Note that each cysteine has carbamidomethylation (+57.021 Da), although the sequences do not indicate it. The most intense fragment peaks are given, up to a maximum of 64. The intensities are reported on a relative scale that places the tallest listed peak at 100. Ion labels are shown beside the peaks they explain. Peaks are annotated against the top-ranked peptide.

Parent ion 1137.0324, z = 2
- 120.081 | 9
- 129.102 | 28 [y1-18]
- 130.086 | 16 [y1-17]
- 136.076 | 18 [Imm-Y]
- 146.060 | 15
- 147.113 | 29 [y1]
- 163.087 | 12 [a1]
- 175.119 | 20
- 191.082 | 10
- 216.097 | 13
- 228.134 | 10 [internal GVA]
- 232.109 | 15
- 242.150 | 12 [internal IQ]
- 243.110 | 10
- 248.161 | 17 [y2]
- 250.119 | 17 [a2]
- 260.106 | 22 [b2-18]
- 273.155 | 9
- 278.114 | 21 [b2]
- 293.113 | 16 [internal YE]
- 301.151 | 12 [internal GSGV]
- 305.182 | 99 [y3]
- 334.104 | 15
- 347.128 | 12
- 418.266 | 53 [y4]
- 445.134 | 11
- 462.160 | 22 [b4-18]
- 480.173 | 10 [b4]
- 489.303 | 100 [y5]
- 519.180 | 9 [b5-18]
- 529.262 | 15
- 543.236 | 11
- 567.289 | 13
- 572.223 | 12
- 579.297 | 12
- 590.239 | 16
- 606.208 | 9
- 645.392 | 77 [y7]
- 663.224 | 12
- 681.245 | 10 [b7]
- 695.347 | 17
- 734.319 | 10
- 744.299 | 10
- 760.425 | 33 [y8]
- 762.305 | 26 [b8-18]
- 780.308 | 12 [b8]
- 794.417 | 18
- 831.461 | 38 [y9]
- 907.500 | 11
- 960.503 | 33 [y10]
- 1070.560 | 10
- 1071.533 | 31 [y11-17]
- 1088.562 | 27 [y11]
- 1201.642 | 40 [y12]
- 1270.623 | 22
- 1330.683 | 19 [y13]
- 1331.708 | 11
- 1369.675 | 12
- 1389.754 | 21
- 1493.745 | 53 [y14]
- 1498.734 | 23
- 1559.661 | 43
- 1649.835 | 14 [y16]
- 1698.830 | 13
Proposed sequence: W[+3.9949]SSDGSGVYEIQEADGVAIGTK
How sure: very likely, 90%
Chemical formula: C97H149N25O38
Calculated mass: 2272.0495 Da
Precursor mass error: +0.3 ppm
Share of listed intensity explained: 67%
Backbone bonds with an ion: 17 of 21
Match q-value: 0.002
Order not fixed by the main ion series: W1-S2, S3-D4, G5-S6, G16-V17

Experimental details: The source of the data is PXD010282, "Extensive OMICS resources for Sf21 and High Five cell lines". Organisms in this study: Spodoptera frugiperda and Trichoplusia ni. Experimental condition: strain: Sf21; material: cells; extract: tryptic peptides, high pH reversed-phase prefractionated; method: MaxQuant Andromeda peak list, HCD FTMS. Enzyme: trypsin. Peaks come from MaxQuant's processed lists, in which most multiply charged fragments are given as 1+.